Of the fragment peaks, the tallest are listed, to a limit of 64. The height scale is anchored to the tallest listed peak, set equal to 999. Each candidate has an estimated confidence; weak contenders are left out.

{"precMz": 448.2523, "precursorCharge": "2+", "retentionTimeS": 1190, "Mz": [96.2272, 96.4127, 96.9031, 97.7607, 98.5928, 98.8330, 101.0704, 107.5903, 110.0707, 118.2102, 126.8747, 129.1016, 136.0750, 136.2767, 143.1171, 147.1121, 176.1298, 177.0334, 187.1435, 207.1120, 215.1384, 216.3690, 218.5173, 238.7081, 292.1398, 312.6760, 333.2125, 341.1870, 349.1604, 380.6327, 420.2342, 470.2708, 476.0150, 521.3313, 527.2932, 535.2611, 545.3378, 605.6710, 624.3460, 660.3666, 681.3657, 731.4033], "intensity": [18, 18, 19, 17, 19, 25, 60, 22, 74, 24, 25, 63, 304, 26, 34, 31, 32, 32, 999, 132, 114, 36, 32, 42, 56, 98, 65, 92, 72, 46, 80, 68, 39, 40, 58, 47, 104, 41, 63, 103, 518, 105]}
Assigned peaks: y1 +K 147.1121; y3 +VS 333.2125; y4 +H 470.2708; y5 +G 527.2932; y6 +P 624.3460; y6^2 312.6760; y7 +G 681.3657; y7^2 341.1870; b2 +TL 215.1384; y1-18 129.1016; a2 187.1435; int. PGH 292.1398; int. GPGH 349.1604; immonium H 110.0707
Peptide: TLGPGHVSK (prob. 0.99)
Error: -2.5 ppm
Bonds covered: 6 of 8
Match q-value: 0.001
Measured neutral mass: 894.490 Da
Order not fixed by the main ion series: T1-L2, V7-S8

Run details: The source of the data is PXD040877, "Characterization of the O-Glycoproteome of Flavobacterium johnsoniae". The sample originates from Flavobacterium johnsoniae UW101. Proteins were proteolysed with trypsin. Run on Orbitrap Fusion Lumos.